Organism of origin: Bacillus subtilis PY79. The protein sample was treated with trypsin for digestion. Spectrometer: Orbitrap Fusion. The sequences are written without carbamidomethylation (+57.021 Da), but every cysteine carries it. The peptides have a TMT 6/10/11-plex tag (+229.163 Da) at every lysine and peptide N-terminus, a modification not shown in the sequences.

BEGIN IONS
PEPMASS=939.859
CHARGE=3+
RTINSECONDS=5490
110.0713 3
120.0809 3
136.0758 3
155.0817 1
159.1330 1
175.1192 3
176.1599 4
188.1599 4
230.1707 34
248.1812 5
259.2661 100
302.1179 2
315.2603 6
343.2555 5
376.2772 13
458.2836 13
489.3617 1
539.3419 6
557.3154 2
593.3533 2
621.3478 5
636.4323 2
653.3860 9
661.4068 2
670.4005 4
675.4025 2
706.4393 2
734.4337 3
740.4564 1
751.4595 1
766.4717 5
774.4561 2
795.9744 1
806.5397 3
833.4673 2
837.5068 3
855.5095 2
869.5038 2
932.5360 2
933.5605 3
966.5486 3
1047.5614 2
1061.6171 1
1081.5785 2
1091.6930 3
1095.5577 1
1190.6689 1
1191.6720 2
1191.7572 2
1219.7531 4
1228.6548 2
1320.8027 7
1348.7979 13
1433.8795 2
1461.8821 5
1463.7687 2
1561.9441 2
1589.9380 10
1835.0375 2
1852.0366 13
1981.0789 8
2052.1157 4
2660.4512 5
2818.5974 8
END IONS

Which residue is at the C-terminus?
Lysine, written K.

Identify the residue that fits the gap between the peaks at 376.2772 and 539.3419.
The peaks are 163.0647 apart, matching tyrosine (Y) with residue mass 163.0633.

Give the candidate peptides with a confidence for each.
IDYLKQELQFDEAINYK, probability 0.99

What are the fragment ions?
120.0809 immonium F | 136.0758 immonium Y | 230.1707 intact tag | 315.2603 a1 | 343.2555 b1 | 376.2772 y1 | 458.2836 b2 | 539.3419 y2 | 593.3533 a3 | 621.3478 b3 | 653.3860 y3 | 706.4393 a4 | 734.4337 b4 | 766.4717 y4 | 837.5068 y5 | 966.5486 y6 | 1081.5785 y7 | 1091.6930 b5 | 1191.7572 a6 | 1219.7531 b6 | 1228.6548 y8 | 1320.8027 a7 | 1348.7979 b7 | 1433.8795 a8 | 1461.8821 b8 | 1561.9441 a9 | 1589.9380 b9 | 1852.0366 b11 | 1981.0789 b12 | 2052.1157 b13

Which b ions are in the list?
b1, b2, b3, b4, b5, b6, b7, b8, b9, b11, b12 and b13.

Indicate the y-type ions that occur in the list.
y1, y2, y3, y4, y5, y6, y7 and y8.

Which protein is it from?
Putative NADP-dependent oxidoreductase YfmJ (yfmJ, O34812), residues 183 to 199.